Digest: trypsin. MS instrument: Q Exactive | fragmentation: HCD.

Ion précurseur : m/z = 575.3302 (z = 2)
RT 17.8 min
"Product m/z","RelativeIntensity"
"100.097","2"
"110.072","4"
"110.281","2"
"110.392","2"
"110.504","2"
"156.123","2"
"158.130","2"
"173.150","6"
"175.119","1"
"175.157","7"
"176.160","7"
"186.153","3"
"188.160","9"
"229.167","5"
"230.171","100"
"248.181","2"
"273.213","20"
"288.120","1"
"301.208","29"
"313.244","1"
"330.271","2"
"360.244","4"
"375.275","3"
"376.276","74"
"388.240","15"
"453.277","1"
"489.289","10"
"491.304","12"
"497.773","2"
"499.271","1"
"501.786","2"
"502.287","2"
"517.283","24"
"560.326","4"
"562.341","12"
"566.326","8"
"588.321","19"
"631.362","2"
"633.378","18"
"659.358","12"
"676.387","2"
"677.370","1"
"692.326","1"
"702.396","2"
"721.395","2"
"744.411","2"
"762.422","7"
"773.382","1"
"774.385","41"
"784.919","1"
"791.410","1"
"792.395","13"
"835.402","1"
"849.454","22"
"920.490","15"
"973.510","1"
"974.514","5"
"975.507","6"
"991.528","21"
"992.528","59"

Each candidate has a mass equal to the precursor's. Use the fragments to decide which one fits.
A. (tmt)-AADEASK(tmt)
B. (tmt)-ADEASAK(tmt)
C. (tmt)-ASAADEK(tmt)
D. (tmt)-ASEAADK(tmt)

D
Match counts for b and y ions: 4 for A, 4 for B, 6 for C and 12 for D.

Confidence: 99%
Marked peaks: 376.276 is y1, 491.304 is y2, 562.341 is y3, 633.378 is y4, 762.422 is y5, 849.454 is y6, 301.208 is b1, 388.240 is b2, 517.283 is b3, 588.321 is b4, 659.358 is b5, 774.385 is b6, 744.411 is y5-H2O, 499.271 is b3-H2O, 273.213 is a1, 360.244 is a2, 489.289 is a3, 560.326 is a4, 631.362 is a5, 566.326 is parent-H2O 2+, 288.120 is internal-SEA, 230.171 is whole tag